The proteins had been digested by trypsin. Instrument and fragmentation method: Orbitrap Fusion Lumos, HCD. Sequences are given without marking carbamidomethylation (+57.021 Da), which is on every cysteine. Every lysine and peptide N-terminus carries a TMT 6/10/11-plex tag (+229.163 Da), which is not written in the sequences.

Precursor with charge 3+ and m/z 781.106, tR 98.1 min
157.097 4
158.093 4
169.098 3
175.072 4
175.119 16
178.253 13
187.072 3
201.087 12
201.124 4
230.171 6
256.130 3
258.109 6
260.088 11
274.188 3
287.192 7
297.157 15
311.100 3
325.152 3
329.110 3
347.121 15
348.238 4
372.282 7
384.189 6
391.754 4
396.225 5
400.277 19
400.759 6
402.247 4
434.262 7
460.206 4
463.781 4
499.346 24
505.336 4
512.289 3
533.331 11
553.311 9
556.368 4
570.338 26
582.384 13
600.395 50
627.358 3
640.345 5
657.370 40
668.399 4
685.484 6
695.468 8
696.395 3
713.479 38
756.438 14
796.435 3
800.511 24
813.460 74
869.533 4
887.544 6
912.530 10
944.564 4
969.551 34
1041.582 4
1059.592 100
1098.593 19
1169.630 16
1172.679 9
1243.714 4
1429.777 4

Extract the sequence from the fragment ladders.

Precursor at m/z 781.106 and 3+, hence neutral mass 2340.296 Da.

y ions read from the C-terminal end; the starting point is water plus a proton (19.018):
y1 175.119: +156.101 = R
y2 274.188: +99.069 = V
y3 402.247: +128.059 = Q
y5 570.338: +168.091 = a gap (could be A + P, in either order)
y6 657.370: +87.032 = S
y7 756.438: +99.068 = V
y8 813.460: +57.022 = G
y9 912.530: +99.070 = V
y10 969.551: +57.021 = G
y11 1098.593: +129.042 = E
y12 1169.630: +71.037 = A
Intact peptide (MH+) less the final y ion: 1171.67 = an unassigned stretch

For the b series, read from the N-terminus and start from a proton (1.007):
b1 287.192: +286.185 = G with the terminal +229.16
b2 400.277: +113.085 = L/I
b3 499.346: +99.069 = V
b4 600.395: +101.049 = T
b5 713.479: +113.084 = L/I
b6 800.511: +87.032 = S
b7 887.544: +87.033 = S
b8 944.564: +57.020 = G
b9 1059.592: +115.028 = D
b10 1172.679: +113.087 = L/I
b11 1243.714: +71.035 = A
b 1429.777: +186.063 = a gap (could be W, or A + D, or E + G, in either order)

Partial sequence: GLVTLSSGDLAEGVGVS[168.091 Da]QVR. L = Leu or Ile.

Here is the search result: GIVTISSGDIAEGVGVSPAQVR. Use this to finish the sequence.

PA accounts for the 168.091 gap (calc. 168.090).
Whole peptide: calculated 2340.285 Da, measured 2340.296.

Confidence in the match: 99%
Fragment assignments:
  157.097 internal-GV
  158.093 y1-NH3
  169.098 internal-PA
  175.072 internal-SS
  175.119 y1
  187.072 internal-EG
  201.087 internal-AE
  201.124 internal-VT
  230.171 tag ion
  256.130 internal-SPA
  258.109 internal-AEG
  260.088 internal-SGD
  274.188 y2
  287.192 b1
  297.157 internal-PAQ
  347.121 internal-SSGD
  372.282 a2
  384.189 internal-SPAQ
  396.225 internal-PAQV
  400.277 b2
  402.247 y3
  499.346 b3
  553.311 y5-NH3
  570.338 y5
  582.384 b4-H2O
  600.395 b4
  640.345 y6-NH3
  657.370 y6
  685.484 a5
  695.468 b5-H2O
  713.479 b5
  756.438 y7
  796.435 y8-NH3
  800.511 b6
  813.460 y8
  869.533 b7-H2O
  887.544 b7
  912.530 y9
  944.564 b8
  969.551 y10
  1041.582 b9-H2O
  1059.592 b9
  1098.593 y11
  1169.630 y12
  1172.679 b10
  1243.714 b11
  1429.777 b13